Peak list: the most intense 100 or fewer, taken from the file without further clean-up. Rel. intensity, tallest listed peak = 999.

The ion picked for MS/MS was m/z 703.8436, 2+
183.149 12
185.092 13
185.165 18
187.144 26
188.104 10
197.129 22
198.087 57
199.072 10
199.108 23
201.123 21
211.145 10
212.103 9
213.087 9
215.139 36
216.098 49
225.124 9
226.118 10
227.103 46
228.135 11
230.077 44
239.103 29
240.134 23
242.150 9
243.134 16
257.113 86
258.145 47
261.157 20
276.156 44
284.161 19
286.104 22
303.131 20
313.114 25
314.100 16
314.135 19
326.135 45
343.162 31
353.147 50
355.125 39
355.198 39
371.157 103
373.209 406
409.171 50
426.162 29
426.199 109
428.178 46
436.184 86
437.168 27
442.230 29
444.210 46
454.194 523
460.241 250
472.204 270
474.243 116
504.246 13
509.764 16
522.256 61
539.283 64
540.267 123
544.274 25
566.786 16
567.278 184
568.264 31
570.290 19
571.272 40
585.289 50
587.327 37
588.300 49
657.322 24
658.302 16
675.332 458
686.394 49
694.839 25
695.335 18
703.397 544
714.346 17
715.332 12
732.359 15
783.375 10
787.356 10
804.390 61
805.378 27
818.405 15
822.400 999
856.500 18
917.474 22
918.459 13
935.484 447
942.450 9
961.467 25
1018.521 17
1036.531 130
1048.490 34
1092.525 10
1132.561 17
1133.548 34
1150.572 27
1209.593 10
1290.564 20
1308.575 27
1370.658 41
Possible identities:
  [+27.9949]-LDNTLFSQSPEK	highly likely
Modified residues: formylation on the N-terminus; Chemical formula: C61H95N15O23; Calculated mass: 1405.6725 Da; Precursor mass error: +0.1 ppm; Bond coverage: 9 of 11; Protein: Methionine--tRNA ligase, cytoplasmic (MES1, P00958); Location: 658-669; Taxon: Saccharomyces cerevisiae; Neutral mass: 1405.673 Da
Peak assignments:
- 822.400: y7
- 454.194: b4-H2O
- 675.332: y6
- 935.484: y8
- 373.209: y3
- 472.204: b4
- 460.241: y4
- 567.278: b5-H2O
- 1036.531: y9
- 371.157: b3
- 257.113: b2
- 804.390: y7-H2O
- 198.087: int NT-H2O
- 585.289: b5
- 353.147: b3-H2O
- 588.300: y5
- 216.098: int NT
- 258.145: y2-H2O
- 227.103: int PE
- 444.210: a4
- 276.156: y2
- 230.077: int DN
- 571.272: y5-NH3
- 355.198: y3-H2O
- 215.139: int TL
- 1133.548: y10-NH3
- 568.264: b5-NH3
- 343.162: a3
- 239.103: b2-H2O
- 442.230: y4-H2O
- 1150.572: y10
- 805.378: y7-NH3
- 187.144: int TL-CO
- 694.839: prec-H2O++
- 657.322: y6-H2O
- 199.108: int PE-CO
- 197.129: int TL-H2O
- 917.474: y8-H2O
- 303.131: int SQS
- 570.290: y5-H2O
- 314.135: int SPE
- 695.335: prec-H2O++ isotope
- 1132.561: y10-H2O
- 1018.521: y9-H2O
- 714.346: b6-H2O
- 509.764: y9-H2O++
- 566.786: y10-H2O++
- 658.302: y6-NH3
- 732.359: b6
- 918.459: y8-NH3
- 185.092: int SP
- 715.332: b6-NH3
- 188.104: int NT-CO

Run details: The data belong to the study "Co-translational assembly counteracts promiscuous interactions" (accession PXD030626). Source organism: Saccharomyces cerevisiae. Experimental condition: material: affinity pull-down eluate. Protease for the digest: trypsin. Mass spectrometer: Orbitrap Fusion Lumos. Charge deconvolution was applied to those fragments whose charge was readable.